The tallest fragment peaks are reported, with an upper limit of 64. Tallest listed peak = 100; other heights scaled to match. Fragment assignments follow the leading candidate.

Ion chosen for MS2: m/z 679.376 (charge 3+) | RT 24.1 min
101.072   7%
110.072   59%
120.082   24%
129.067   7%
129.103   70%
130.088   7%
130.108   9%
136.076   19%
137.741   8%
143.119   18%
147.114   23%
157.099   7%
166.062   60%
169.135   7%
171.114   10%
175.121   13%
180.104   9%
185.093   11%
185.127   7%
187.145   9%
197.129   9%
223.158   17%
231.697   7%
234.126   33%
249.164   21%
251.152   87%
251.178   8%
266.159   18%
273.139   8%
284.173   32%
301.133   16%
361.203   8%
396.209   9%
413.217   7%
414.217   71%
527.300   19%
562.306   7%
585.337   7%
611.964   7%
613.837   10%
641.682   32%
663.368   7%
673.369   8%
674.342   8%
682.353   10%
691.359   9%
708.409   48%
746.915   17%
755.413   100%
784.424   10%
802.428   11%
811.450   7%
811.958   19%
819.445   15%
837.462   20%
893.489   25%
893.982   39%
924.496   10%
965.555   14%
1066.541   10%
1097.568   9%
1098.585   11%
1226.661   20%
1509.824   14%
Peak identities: 147.114 (y1 +K); 284.173 (y2 +H); 413.217 (y3 +E); 708.409 (y6 +PVV); 837.462 (y7 +E); 965.555 (y8 +K); 1226.661 (y10 +NF); 613.837 (y10²⁺); 663.368 (y11²⁺ +V); 1509.824 (y13 +PS); 755.413 (y13²⁺); 811.958 (y14²⁺ +I); 893.489 (y15²⁺ +Y); 641.682 (y16³⁺ +H); 251.152 (b2 +IH); 414.217 (b3 +Y); 527.300 (b4 +I); 924.496 (b8); 129.103 (y1-H2O); 130.088 (y1-NH3); 819.445 (y7-H2O); 396.209 (b3-H2O); 223.158 (a2); 673.369 (prec-H2O³⁺); 157.099 (PS-CO internal); 169.135 (PV-CO internal); 185.093 (PS internal); 197.129 (PV internal); 273.139 (HY-CO internal); 301.133 (HY internal); 562.306 (PVVEH internal); 110.072 (imm H); 120.082 (imm F); 136.076 (imm Y); 130.108 (y1-H2O+i)
Likeliest peptide: IHYIPSVNFKEPVVEHK, probability 99%
Intensity explained: 68%
Backbone bonds with an ion: 13 of 16
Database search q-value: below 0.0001

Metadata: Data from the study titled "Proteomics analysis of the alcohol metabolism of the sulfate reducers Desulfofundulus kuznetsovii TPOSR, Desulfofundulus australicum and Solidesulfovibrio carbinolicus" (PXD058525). The sample: material: cells; genotype: wild type; treatment: electron donor: methanol; dose: 20 mM; medium: sulfate basal medium with cobalt and vitamin B12; time: mid-exponential phase. The proteins had been digested by trypsin. Setup: Orbitrap Exploris 480, HCD.